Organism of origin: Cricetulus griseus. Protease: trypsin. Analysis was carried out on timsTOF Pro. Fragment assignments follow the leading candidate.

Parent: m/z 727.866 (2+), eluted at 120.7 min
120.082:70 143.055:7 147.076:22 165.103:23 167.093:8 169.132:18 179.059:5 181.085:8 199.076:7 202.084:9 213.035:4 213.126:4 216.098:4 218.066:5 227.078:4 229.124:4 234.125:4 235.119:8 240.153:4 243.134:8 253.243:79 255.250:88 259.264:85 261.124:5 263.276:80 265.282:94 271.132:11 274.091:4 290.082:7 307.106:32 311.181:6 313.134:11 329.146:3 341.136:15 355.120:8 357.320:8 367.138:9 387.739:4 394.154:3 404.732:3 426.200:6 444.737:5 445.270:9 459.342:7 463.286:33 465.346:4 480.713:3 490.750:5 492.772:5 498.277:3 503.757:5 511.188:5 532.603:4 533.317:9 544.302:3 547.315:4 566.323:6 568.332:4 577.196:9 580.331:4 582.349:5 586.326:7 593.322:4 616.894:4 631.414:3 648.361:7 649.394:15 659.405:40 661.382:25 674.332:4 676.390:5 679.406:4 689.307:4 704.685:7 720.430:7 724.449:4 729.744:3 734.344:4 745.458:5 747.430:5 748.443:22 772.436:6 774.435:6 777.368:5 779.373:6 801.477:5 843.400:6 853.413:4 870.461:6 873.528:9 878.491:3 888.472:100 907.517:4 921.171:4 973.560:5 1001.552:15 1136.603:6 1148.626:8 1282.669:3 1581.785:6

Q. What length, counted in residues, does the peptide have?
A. It has 10 residues.

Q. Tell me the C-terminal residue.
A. It is glutamine (Q).

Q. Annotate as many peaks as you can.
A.
immonium F 120.082
y1 147.076
y2-NH3 290.082
y2 307.106
VND internal 329.146
PVND internal 426.200
b2-H2O 445.270
b2 463.286
b4 659.405
b6-H2O 870.461
b6 888.472
a7 973.560
b7 1001.552
b8 1148.626

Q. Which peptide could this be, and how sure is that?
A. {"[TMTpro]-ASPVNDIFC[Carbamidomethyl]Q": "almost certain, 99%"}

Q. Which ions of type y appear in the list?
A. y1 and y2.

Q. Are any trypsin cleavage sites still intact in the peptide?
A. No.

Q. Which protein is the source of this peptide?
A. Endoplasmic reticulum lectin (H671_1g3626, A0A061IMZ2), residues 264 to 273; it is shared, with other genes numbering 1.

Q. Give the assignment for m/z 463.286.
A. m/z 463.286: b2, the first 2 residues (AS), charge 1+.